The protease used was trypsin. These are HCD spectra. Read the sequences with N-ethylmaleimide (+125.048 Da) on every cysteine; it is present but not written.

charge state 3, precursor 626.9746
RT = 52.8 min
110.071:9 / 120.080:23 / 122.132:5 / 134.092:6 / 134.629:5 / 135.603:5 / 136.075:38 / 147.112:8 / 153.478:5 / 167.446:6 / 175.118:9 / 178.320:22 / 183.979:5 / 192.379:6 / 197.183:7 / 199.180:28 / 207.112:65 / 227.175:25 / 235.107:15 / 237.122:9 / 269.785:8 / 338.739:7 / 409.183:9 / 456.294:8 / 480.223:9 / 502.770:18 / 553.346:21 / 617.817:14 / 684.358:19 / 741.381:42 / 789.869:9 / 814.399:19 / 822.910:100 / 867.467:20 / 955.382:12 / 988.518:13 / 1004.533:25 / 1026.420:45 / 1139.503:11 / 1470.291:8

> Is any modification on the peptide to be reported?
None.

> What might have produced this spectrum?
SFYNSYIHGQEPPLAR, 99%

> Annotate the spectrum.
[(175.12, "y1"), (456.29, "y4"), (553.35, "y5"), (867.47, "y8"), (1004.53, "y9"), (502.77, "y9 2+"), (684.36, "y12 2+"), (741.38, "y13 2+"), (822.91, "y14 2+"), (235.11, "b2"), (814.40, "y14-NH3 2+"), (207.11, "a2"), (110.07, "Imm-H"), (120.08, "Imm-F"), (136.08, "Imm-Y")]

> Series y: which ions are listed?
y1, y4, y5, y8, y9, y12, y13 and y14.

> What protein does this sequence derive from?
FGENESH: predicted gene_1.535 protein (FGENESH: predicted gene_1.535, A0A0K3C4U7, Rhodotorula toruloides), residues 139 to 154 (shared; other genes: 1).

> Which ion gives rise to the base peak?
m/z 822.910 corresponds to y14 2+, i.e. the last 14 residues (YNSYIHGQEPPLAR), charge 2+.